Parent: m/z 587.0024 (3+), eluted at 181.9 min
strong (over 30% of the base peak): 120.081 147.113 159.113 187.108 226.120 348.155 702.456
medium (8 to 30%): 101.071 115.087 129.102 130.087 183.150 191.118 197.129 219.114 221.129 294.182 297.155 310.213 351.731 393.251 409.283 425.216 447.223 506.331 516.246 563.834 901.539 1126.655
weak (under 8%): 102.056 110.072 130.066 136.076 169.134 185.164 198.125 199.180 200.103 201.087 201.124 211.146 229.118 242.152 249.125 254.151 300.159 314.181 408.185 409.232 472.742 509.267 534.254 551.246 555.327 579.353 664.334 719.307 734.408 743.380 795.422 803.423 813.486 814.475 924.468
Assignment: SVFAEVPQAQPVLVFK (secure, 99%)
Monoisotopic mass: 1757.9716 Da
Precursor error: +7.8 ppm
Matched intensity: 81%
Protein: Aspartate aminotransferase, cytoplasmic (GOT1, P17174)
Location: 5-20
Protein's organism: Homo sapiens
Measured neutral mass: 1757.985 Da
Stretches of unproven order: S1-V2, F3-E5, P7-Q8, A9-Q10, P11-V12
Peaks accounted for: 147.11 is y1, 294.18 is y2, 393.25 is y3, 197.13 is y3²⁺, 506.33 is y4, 702.46 is y6, 351.73 is y6²⁺, 901.54 is y8, 1126.66 is y10, 563.83 is y10²⁺, 187.11 is b2, 534.25 is b5, 129.10 is y1-H2O, 130.09 is y1-NH3, 813.49 is y7-NH3, 555.33 is y10-NH3²⁺, 516.25 is b5-H2O, 159.11 is a2, 191.12 is int(FA-CO), 198.13 is int(PQ-CO), 200.10 is int(QA), 201.09 is int(AE), 201.12 is int(EV-CO), 219.11 is int(FA), 226.12 is int(PQ), 229.12 is int(EV), 297.16 is int(PQA), 310.21 is int(PVL), 348.16 is int(FAE), 409.28 is int(PVLV), 425.22 is int(PQAQ), 447.22 is int(VFAE), 101.07 is imm Q, 102.06 is imm E, 120.08 is imm F

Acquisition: Organism of origin: Homo sapiens. Conditions of this sample: method: Q Exactive, LC-MS/MS. The data were collected using HCD fragmentation.